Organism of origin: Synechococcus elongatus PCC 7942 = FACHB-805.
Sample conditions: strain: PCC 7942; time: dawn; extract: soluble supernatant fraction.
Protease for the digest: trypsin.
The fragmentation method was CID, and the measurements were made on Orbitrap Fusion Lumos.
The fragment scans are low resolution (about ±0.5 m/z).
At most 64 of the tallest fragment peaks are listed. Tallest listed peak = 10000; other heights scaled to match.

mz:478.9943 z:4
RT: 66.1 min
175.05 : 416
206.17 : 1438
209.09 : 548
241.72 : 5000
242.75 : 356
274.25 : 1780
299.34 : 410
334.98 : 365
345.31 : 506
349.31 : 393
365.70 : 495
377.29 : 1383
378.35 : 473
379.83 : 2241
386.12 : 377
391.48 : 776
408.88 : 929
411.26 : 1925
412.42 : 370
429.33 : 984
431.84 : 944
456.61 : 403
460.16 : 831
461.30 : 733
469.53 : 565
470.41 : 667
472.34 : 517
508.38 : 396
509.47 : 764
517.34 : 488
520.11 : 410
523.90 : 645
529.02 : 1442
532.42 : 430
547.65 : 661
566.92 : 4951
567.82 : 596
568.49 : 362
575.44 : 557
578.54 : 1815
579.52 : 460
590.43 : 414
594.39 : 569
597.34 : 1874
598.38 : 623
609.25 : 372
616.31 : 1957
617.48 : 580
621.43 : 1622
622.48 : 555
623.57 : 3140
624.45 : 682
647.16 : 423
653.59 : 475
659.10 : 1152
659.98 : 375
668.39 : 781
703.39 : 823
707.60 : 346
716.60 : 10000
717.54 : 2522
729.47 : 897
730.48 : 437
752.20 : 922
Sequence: [+229.1629]-DYIHVC[+57.0215]DLADAHVR - 0.99
Mass error: +0.9 ppm
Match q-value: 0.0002
Observed mass: 1911.948 Da
Residues whose order the peaks leave open: C6-D7, V13-R14
Explained peaks: 274.25 = y2, 411.26 = y3, 206.17 = y3^2+, 241.72 = y4^2+, 597.34 = y5, 668.39 = y6, 529.02 = y9^2+, 578.54 = y10^2+, 431.84 = y11^3+, 703.39 = y12^2+, 345.31 = b1, 508.38 = b2, 621.43 = b3, 379.83 = b4^2+, 429.33 = b5^2+, 566.92 = b7^2+, 623.57 = b8^2+, 659.10 = b9^2+, 716.60 = b10^2+, 752.20 = b11^2+, 412.42 = y3 13C, 598.38 = y5 13C, 622.48 = b3 13C